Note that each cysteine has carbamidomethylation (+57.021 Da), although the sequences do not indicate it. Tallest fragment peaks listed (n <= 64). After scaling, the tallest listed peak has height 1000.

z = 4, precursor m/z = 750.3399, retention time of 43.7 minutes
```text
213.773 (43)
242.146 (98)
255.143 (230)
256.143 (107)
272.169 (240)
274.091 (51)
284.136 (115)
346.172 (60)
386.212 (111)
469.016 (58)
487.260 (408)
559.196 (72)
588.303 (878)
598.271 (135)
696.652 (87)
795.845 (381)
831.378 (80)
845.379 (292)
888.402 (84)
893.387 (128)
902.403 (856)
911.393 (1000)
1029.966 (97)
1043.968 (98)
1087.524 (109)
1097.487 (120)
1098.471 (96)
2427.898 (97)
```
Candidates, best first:
  AGLEKNYCRNPDGDVGGPWCYTTNPR as its M+1 isotope - very likely, 90%
Modifications: only the fixed ones
Formula: C127H189N39O42S2
Theoretical neutral mass: 2996.3294 Da
Intensity explained: 83%
Cleavages seen: 10 of 25
Protein's organism: Homo sapiens
Precursor neutral mass: 2997.330 Da (M+1 peak)
Assigned peaks: 911.393 = y_7 | 588.303 = y_5 | 902.403 = b_17^2 | 487.260 = y_4 | 795.845 = b_14^2 | 845.379 = b_15^2 | 272.169 = y_2 | 255.143 = y_2-NH3 | 893.387 = y_7-H2O | 1097.487 = y_8 | 284.136 = int(PW) | 386.212 = y_3 | 256.143 = int(PW-CO) | 1043.968 = b_19^2 | 242.146 = b_3

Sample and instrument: Species of origin: Homo sapiens. The sample: material: urine; method: MStern blot, Q Exactive, 75 min gradient, DDA. The sample was digested using trypsin. The experiment used HCD for fragmentation.